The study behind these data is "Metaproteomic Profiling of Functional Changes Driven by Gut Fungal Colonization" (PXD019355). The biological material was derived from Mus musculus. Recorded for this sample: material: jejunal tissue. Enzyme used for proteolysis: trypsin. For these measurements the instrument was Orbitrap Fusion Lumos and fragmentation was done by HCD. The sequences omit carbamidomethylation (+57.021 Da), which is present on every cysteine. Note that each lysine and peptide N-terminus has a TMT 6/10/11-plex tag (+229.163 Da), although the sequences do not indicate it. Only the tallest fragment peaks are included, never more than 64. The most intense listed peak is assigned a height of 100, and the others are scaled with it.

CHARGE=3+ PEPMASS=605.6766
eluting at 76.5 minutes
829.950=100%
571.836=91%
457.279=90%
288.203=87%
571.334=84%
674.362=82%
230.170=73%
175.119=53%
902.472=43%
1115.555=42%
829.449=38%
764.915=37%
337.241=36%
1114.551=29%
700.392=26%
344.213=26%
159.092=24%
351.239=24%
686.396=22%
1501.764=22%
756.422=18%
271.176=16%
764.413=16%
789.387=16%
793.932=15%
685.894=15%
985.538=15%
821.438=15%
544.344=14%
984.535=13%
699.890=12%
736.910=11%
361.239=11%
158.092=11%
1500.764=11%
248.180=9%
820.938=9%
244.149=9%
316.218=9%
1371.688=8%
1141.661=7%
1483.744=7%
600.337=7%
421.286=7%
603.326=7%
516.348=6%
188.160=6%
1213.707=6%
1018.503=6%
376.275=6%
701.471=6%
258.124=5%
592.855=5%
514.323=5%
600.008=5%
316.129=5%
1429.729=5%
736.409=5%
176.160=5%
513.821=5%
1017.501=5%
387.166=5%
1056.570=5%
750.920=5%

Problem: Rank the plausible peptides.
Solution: NKPDIDAWELR
How sure: very strong

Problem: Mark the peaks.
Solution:
158.09 → y1-17
159.09 → imm(W)
175.12 → y1
230.17 → tag ion
258.12 → int AW
271.18 → y2-17
288.20 → y2
316.13 → int WE
316.22 → a1
344.21 → b1
351.24 → b2^2+
387.17 → int AWE
457.28 → b4^2+
513.82 → b5^2+
514.32 → b5^2+ M+1
571.33 → b6^2+
571.84 → b6^2+ M+1
603.33 → y4
674.36 → y5
699.89 → b8^2+
701.47 → b2
736.41 → y10^2+
764.41 → b9^2+
789.39 → y6
902.47 → y7
1017.50 → y8
1018.50 → y8 M+1
1114.55 → y9
1141.66 → b6

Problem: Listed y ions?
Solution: y1, y2, y4, y5, y6, y7, y8, y9 and y10.